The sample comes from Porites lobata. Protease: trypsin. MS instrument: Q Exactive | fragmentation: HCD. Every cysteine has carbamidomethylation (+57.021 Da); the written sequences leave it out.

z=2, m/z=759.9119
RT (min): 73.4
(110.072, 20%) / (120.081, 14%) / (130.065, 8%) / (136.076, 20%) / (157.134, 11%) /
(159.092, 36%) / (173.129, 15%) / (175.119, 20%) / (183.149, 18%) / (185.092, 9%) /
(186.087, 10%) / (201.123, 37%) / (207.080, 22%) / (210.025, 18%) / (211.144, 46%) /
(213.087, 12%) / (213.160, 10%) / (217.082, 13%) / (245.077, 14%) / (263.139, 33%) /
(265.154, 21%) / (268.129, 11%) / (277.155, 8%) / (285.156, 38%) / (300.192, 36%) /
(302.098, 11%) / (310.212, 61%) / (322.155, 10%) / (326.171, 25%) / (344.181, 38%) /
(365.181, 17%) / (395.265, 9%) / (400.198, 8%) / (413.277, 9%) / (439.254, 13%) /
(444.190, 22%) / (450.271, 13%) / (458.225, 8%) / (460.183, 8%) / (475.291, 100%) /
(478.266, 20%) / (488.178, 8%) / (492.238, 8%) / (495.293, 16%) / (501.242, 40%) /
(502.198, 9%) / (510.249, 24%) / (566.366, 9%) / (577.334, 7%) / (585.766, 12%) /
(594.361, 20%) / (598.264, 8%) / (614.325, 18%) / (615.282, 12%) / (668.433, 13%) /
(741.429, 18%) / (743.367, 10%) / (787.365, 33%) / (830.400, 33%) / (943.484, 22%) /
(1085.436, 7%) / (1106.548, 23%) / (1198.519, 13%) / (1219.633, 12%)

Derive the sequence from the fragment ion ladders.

The precursor, m/z 759.9119 with charge state 2+, has neutral mass 1517.809 Da.

y series read C-terminus first; origin at water plus a proton (19.018):
y1 175.119: +156.101 = R
y 501.242: +326.123 = maybe Y + Y
y 614.325: +113.083 = L/I
y 743.367: +129.042 = E
y 830.400: +87.033 = S
y 943.484: +113.084 = L/I
y 1106.548: +163.064 = Y
y 1219.633: +113.085 = L/I
Step from the final y ion to the whole peptide (MH+): 299.18 = a gap, left open

In the b series, reading runs from the N-terminus and begins at a proton (1.007):
b2 201.123: +200.116 = a gap that could be L/I + S, or T + V
b3 300.192: +99.069 = V
b4 413.277: +113.085 = L/I

Reading, N- to C-terminus: [gap 200.116]VLYLSEL[gap 326.123]R (unresolved stretches are given as masses). I and L are not distinguished.

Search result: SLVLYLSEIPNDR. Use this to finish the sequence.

Gap 200.116 -> SL (200.116)
Gap 326.123 -> PND (326.123)
Total: 1517.809 Da calculated, 1517.809 Da from the precursor.

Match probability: 0.99
Ion assignments:
136.076: immonium Y
173.129: a2
175.119: y1
201.123: b2
300.192: b3
395.265: b4-H2O
413.277: b4
501.242: y4
614.325: y5
743.367: y6
830.400: y7
943.484: y8
1106.548: y9
1219.633: y10